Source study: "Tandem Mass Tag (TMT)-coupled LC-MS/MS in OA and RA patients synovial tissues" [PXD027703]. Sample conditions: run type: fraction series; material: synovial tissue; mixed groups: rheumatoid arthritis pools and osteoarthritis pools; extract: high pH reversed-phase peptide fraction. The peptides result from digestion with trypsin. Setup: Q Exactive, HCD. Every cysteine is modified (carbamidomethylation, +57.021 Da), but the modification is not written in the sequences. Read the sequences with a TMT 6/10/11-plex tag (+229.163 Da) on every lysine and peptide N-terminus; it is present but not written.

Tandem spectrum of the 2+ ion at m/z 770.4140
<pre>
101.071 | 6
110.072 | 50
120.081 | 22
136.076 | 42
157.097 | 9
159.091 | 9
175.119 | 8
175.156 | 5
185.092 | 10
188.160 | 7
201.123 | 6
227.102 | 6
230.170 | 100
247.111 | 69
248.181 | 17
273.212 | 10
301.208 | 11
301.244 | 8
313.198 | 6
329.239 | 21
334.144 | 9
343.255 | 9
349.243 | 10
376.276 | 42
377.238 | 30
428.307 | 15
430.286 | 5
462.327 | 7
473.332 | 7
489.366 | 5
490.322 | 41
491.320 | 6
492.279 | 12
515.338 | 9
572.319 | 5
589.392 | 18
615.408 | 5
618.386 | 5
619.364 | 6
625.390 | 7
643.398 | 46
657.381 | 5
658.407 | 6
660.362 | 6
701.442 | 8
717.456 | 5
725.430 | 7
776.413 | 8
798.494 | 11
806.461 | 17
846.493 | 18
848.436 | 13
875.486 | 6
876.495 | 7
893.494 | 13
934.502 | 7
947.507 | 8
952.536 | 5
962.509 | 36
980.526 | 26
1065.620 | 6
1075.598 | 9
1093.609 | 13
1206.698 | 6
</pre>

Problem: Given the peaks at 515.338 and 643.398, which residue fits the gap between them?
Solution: The gap is 128.060, which matches glutamine (Q), residue mass 128.059.

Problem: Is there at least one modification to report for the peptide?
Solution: No modification to report.

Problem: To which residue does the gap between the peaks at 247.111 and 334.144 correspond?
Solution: It works out to 87.033, which fits serine (S) (residue mass 87.032).

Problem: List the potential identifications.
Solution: VVSQYSSLLSPM
Match confidence: probable, 90%

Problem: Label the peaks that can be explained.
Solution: 247.111: y2, 334.144: y3, 329.239: b1, 428.307: b2, 515.338: b3, 643.398: b4, 806.461: b5, 893.494: b6, 980.526: b7, 1093.609: b8, 1206.698: b9, 625.390: b4-H2O, 875.486: b6-H2O, 962.509: b7-H2O, 1075.598: b8-H2O, 301.244: a1, 952.536: a7, 1065.620: a8, 101.071: immonium Q, 136.076: immonium Y, 230.170: intact tag, 876.495: b6-H2O iso1

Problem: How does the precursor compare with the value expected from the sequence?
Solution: Expected m/z 770.4181; deviation -5.4 ppm.

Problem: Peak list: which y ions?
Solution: y2 and y3.

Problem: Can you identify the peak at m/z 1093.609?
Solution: m/z 1093.609, ion b8, the first 8 residues (VVSQYSSL), charge 1+.